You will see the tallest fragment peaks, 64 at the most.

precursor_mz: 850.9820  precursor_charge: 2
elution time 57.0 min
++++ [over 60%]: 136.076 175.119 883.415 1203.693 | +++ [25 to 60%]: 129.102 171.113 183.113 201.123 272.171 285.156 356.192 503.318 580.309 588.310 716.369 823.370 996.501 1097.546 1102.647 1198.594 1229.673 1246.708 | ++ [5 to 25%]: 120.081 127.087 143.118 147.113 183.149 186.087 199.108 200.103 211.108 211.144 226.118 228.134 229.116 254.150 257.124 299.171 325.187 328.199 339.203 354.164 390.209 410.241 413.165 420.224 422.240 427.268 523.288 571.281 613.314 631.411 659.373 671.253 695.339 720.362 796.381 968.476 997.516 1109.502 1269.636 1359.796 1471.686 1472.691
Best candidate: unknown
Measured neutral mass: 1699.949 Da

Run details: Protease: trypsin.